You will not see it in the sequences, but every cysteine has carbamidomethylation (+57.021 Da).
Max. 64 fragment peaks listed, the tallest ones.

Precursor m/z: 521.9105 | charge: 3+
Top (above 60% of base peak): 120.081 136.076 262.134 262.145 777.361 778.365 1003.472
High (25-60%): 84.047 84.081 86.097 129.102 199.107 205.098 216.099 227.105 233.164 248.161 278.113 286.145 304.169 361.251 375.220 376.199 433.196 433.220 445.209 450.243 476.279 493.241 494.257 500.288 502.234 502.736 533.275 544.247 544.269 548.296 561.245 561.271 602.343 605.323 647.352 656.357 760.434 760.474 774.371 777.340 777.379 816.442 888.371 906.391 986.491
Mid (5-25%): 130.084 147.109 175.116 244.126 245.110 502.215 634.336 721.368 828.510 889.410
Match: FGVEQPEGDEDLTK [very strong]
Precursor error: -0.2 ppm
Bond coverage: 10 of 13
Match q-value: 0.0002
Interpreted peaks:
* 248.161 = y(2)
* 361.251 = y(3)
* 476.279 = y(4)
* 605.323 = y(5)
* 777.361 = y(7)
* 906.391 = y(8)
* 1003.472 = y(9)
* 502.234 = y(9)++
* 205.098 = b(2)
* 304.169 = b(3)
* 433.220 = b(4)
* 561.271 = b(5)
* 129.102 = y(1)-H2O
* 130.084 = y(1)-NH3
* 493.241 = y(9)-H2O++
* 544.247 = b(5)-NH3
* 533.275 = a(5)
* 84.081 = immonium K-NH3
* 86.097 = immonium L/I
* 120.081 = immonium F

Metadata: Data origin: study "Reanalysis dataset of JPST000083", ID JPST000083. Biological source: Homo sapiens. Sample details: strain: 414C2 induced pluripotent stem cell line; material: cells. The sample was digested using trypsin. Data were collected on TripleTOF 5600.